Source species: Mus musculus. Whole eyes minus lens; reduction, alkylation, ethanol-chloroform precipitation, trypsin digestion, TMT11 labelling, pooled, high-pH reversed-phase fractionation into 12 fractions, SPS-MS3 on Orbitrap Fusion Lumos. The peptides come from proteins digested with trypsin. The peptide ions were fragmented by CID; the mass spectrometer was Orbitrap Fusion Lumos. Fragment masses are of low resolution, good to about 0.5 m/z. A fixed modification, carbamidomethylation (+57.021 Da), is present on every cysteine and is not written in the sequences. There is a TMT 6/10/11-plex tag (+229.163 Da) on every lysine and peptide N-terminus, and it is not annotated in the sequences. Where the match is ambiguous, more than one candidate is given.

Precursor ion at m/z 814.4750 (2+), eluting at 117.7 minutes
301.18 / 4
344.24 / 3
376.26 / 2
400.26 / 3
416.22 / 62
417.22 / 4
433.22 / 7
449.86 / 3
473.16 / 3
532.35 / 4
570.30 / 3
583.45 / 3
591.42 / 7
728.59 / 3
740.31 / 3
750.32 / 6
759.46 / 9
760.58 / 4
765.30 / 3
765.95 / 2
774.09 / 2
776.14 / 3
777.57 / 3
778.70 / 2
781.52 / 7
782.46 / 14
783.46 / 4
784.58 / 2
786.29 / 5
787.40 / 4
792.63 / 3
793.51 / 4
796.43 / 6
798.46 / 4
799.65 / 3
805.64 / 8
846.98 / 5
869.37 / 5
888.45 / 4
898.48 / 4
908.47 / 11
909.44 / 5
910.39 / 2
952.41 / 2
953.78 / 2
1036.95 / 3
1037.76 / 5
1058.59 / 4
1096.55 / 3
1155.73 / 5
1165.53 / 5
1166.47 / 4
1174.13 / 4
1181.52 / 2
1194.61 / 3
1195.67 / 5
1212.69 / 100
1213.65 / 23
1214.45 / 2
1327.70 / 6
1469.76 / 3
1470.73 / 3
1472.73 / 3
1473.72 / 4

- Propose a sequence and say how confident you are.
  {"WGPGLEGGIVGK": "90%"}

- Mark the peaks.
  y1 (376.26), b1 (416.22), b1 iso1 (417.22), y2 (433.22), b2 (473.16), y3 (532.35), b3 (570.30), b5 (740.31), y6 (759.46), y6 iso1 (760.58), precursor-H2O++ (805.64), b6 (869.37), y7 (888.45), a7 (898.48), b7-H2O (908.47), b7-H2O iso1 (909.44), y9 (1058.59), b9 (1096.55), y10 (1155.73), y11-H2O (1194.61), y11 (1212.69), y11 iso1 (1213.65)

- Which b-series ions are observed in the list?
  b1, b2, b3, b5, b6 and b9.